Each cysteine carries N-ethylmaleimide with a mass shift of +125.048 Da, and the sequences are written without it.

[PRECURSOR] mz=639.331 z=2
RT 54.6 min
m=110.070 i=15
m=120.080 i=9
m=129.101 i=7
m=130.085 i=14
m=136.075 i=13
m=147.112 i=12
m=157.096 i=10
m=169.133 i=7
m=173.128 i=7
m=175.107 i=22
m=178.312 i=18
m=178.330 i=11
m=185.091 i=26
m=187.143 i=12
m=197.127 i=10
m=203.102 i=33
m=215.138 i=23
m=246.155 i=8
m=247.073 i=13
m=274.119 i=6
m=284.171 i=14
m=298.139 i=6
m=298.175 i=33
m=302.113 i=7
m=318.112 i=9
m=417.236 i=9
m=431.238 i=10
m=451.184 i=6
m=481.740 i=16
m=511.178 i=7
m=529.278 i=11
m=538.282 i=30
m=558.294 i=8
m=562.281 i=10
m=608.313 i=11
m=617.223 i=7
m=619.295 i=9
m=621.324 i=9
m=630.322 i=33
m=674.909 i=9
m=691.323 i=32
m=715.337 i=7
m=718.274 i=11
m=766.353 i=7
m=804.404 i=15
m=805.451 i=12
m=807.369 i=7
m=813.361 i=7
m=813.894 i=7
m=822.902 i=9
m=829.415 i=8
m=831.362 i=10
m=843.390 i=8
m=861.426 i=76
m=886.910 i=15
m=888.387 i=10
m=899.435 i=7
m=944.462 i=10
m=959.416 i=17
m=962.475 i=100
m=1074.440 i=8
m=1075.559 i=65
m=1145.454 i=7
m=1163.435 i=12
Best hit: TTLTGIEMFHK
Match confidence: 0.99
PTMs: none | Elemental formula: C57H92N14O17S | Monoisotopic mass: 1276.6486 Da | Intensity explained: 66% | Bonds covered: 9 of 10 | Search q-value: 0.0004 | Observed mass: 1276.647 Da | Order not shown by the fragments: none
Marked peaks:
110.070 immonium H
120.080 immonium F
129.101 y1-H2O
130.085 y1-NH3
147.112 y1
175.107 a2
185.091 b2-H2O
187.143 int TL-CO
197.127 int TL-H2O
203.102 b2
215.138 int TL
284.171 y2
298.175 b3-H2O
417.236 b4
431.238 y3
481.740 y8++
529.278 y9-H2O++
538.282 y9++
562.281 y4
630.322 precursor-H2O++
691.323 y5
804.404 y6
829.415 b8-H2O
861.426 y7
944.462 y8-H2O
962.475 y8
1075.559 y9

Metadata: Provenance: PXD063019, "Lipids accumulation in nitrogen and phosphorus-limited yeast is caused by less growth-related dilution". The study's record names Yarrowia lipolytica and Rhodotorula toruloides. Sample details: strain: IFO0880; material: cells; method: label-free data-dependent acquisition, Orbitrap Fusion Lumos. Enzymatic digestion was performed using trypsin. Which fragmentation method? HCD.